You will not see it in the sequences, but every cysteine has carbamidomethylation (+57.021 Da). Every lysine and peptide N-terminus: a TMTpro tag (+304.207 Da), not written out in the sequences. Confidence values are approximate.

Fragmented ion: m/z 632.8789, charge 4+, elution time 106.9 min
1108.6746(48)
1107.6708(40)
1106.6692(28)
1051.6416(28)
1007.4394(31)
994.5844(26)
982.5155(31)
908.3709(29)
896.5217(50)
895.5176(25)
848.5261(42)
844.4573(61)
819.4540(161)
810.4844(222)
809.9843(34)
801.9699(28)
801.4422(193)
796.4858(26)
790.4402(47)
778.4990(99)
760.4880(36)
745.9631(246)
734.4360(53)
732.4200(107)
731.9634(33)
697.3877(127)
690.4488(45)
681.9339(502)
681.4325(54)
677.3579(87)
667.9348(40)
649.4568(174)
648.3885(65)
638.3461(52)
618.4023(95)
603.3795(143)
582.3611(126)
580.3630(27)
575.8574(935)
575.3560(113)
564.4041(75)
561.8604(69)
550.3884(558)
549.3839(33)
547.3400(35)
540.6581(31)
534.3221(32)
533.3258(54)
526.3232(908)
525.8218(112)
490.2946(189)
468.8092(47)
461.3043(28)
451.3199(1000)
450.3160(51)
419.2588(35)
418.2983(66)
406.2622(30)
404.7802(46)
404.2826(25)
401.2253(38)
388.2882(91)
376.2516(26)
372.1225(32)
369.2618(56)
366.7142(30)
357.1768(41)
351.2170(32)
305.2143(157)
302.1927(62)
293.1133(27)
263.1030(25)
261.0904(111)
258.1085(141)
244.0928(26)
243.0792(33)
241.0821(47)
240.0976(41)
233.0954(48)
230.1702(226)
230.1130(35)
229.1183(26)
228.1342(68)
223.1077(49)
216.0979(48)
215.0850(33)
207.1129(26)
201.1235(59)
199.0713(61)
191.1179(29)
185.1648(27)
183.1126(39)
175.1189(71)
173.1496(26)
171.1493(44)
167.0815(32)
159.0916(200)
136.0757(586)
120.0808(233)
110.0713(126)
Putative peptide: KAQDVLVQEMEVVK 99%
Precursor mass error: -0.0 ppm; Matched intensity: 53%; Bonds covered: 12 of 13; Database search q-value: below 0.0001; Protein: Cell division cycle 5-like protein (CDC5L, Q99459); Location: 631-644; Organism: Homo sapiens; Precursor neutral mass: 2527.486 Da; Order not shown by the fragments: L6-V7
Peaks accounted for: y1 451.3199 | b5^2 575.8574 | b4^2 526.3232 | y2 550.3884 | b7^2 681.9339 | b8^2 745.9631 | b9^2 810.4844 | y3 649.4568 | intact tag 305.2143 | internal-QE 258.1085 | internal-EM 261.0904 | y4 778.4990 | internal-VQ 228.1342 | internal-EV-CO 201.1235 | b1^2 369.2618 | internal-QD-CO 216.0979 | internal-EM-CO 233.0954 | b3^2 468.8092 | b2^2 404.7802 | internal-VQE 357.1768 | internal-QE-H2O 240.0976 | y4-H2O 760.4880 | internal-QE-CO 230.1130 | internal-EM-H2O 243.0792 | b4 1051.6416 | b9-NH3^2 801.9699 | internal-QD 244.0928 | internal-EV 229.1183

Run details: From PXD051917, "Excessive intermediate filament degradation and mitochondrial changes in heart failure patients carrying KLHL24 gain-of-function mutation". The analysed material came from Homo sapiens. Protein cleavage by trypsin. Acquired on Orbitrap Exploris 480 with HCD.